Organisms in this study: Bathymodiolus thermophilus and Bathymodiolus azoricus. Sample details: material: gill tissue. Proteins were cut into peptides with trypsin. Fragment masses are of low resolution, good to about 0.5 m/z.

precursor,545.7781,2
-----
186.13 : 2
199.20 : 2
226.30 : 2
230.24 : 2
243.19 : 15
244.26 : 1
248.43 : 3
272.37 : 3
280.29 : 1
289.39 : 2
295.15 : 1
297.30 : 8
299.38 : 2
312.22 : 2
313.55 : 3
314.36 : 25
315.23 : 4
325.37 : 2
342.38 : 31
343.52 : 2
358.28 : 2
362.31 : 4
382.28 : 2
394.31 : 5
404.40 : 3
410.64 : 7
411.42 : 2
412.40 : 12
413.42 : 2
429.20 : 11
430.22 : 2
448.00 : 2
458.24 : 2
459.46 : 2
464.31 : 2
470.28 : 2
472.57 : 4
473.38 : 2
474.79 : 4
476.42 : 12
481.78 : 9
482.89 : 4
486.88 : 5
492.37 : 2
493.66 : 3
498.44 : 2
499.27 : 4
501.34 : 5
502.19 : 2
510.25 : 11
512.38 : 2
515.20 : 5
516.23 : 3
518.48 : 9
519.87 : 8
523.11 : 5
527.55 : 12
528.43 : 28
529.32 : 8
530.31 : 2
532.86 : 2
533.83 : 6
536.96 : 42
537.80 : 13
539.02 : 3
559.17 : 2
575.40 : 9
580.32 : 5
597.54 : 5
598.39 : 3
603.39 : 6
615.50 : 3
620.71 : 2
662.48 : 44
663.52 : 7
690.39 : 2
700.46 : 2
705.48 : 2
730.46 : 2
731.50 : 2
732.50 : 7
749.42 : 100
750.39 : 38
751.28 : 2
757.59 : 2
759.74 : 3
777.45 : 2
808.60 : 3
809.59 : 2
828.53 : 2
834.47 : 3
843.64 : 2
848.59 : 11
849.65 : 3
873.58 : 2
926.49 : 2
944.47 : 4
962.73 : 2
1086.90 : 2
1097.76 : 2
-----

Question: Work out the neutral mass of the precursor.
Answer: The calculation (m/z − 1.00728) × 2 returns 1089.542 Da.

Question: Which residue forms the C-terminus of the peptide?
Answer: K, that is, lysine.

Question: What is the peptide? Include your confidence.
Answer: AGNVSSVNNTK, very strong, 99%

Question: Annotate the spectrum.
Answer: 362.31 is y3 +NTK | 476.42 is y4 +N | 575.40 is y5 +V | 662.48 is y6 +S | 749.42 is y7 +S | 848.59 is y8 +V | 962.73 is y9 +N | 481.78 is y9^2 | 510.25 is y10^2 +G | 243.19 is b3 +AGN | 342.38 is b4 +V | 429.20 is b5 +S | 615.50 is b7 +SV | 944.47 is b10 +NNT | 732.50 is y7-17 | 226.30 is b3-17 | 325.37 is b4-17 | 412.40 is b5-17 | 499.27 is b6-17 | 314.36 is a4 | 536.96 is precursor-18^2 | 413.42 is b5-17 M+1 | 430.22 is b5 M+1 | 663.52 is y6 M+1 | 750.39 is y7 M+1 | 849.65 is y8 M+1

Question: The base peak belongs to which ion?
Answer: The signal at m/z 749.42 corresponds to y7, namely the last 7 residues (SSVNNTK), charge 1+.